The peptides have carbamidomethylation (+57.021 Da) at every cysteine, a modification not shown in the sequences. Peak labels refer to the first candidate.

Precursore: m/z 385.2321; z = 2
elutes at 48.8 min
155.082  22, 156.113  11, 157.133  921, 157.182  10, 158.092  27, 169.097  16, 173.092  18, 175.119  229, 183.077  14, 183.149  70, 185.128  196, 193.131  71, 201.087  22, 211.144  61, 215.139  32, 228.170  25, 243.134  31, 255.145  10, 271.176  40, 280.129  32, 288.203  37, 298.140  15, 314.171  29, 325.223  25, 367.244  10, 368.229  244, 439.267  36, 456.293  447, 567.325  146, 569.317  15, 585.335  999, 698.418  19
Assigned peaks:
157.133,a2
158.092,y1-NH3
169.097,internal-AP
173.092,internal-EA-CO
175.119,y1
183.077,internal-EA-H2O
183.149,internal-PL-CO
185.128,b2
201.087,internal-EA
211.144,internal-PL
215.139,internal-IE-CO
243.134,internal-IE
271.176,y2-NH3
280.129,internal-EAP-H2O
288.203,y2
298.140,internal-EAP
314.171,b3
367.244,y3-H2O
368.229,y3-NH3
439.267,y4-NH3
456.293,y4
567.325,y5-H2O
585.335,y5
698.418,y6
Assignment: AIEAPLR - very high
PTMs: none
Formula: C34H60N10O10
Precursor error: +0.3 ppm
Share of listed intensity explained: 95%

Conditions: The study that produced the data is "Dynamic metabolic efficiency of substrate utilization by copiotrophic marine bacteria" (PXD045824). Organisms in this study: Alteromonas macleodii and Ruegeria pomeroyi DSS-3. Conditions of this sample: strain: DSS-3; material: cells; medium: glucose + acetate. Peptides were produced with trypsin as the protease. The mass spectrometer used for acquisition was Orbitrap Fusion.